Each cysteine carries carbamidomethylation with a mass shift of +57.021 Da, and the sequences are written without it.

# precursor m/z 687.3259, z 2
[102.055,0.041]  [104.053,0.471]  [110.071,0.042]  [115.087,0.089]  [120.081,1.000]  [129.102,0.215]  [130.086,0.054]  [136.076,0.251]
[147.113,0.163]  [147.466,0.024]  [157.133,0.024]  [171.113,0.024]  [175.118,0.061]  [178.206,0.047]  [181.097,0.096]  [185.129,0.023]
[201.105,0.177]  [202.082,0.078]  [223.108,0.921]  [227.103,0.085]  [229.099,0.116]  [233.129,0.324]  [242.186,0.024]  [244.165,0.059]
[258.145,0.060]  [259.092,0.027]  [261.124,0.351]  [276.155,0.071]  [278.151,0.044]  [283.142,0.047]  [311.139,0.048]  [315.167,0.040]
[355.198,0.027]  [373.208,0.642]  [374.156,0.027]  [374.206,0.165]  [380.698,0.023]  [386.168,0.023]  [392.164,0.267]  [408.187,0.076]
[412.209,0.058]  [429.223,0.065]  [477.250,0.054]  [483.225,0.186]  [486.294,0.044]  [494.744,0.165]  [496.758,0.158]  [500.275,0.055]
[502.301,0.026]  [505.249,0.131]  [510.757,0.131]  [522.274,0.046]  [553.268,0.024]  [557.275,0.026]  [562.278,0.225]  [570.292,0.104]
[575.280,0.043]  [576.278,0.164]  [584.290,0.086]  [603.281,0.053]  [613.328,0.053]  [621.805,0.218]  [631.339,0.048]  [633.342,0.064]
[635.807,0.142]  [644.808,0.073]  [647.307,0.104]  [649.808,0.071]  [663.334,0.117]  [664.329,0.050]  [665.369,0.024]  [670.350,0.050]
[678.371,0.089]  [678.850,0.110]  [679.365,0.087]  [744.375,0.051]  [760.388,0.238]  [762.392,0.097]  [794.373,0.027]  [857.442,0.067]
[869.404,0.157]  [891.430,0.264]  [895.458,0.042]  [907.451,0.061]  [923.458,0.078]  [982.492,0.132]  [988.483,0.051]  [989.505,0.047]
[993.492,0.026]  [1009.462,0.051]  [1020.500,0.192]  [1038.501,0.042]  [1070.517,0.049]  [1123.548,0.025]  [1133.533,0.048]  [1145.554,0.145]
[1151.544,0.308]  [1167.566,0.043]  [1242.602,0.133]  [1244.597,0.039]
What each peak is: 223.108 is y2 +FG | 386.168 is y3 +Y | 483.225 is y4 +P | 869.404 is y7 +KEE | 982.492 is y8 +L | 1145.554 is y9 +Y | 1242.602 is y10 +P | 621.805 is y10^2 | 229.099 is b2 +MP | 392.164 is b3 +Y | 505.249 is b4 +L | 633.342 is b5 +K | 762.392 is b6 +E | 891.430 is b7 +E | 988.483 is b8 +P | 494.744 is b8^2 | 1151.544 is b9 +Y | 576.278 is b9^2 | 649.808 is b10^2 +F | 374.156 is b3-H2O | 744.375 is b6-H2O | 1133.533 is b9-H2O | 201.105 is a2 | 477.250 is a4 | 1123.548 is a9 | 227.103 is int(EP) | 233.129 is int(PY-CO) | 242.186 is int(LK) | 258.145 is int(KE) | 259.092 is int(EE) | 261.124 is int(PY) | 283.142 is int(YF-CO) | 311.139 is int(YF) | 374.206 is int(PYL) | 408.187 is int(PYF) | 500.275 is int(LKEE) | 502.301 is int(PYLK) | 631.339 is int(PYLKE) | 760.388 is int(PYLKEE) | 102.055 is immonium E | 104.053 is immonium M | 120.081 is immonium F | 136.076 is immonium Y
First choice: MPYLKEEPYFG
Match confidence: near certain
Formula: C66H92N12O18S
Precursor mass error: -0.1 ppm
Explained intensity: 62%
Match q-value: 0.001
Neutral mass: 1372.637 Da
Peptide ends: one end was not made by the enzyme
Order not shown by the fragments: none

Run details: Sample conditions: run type: standard; material: synthetic tryptic peptide pool. The fragmentation method was HCD, and the measurements were made on Orbitrap Fusion ETD. The peptides are synthetic standards.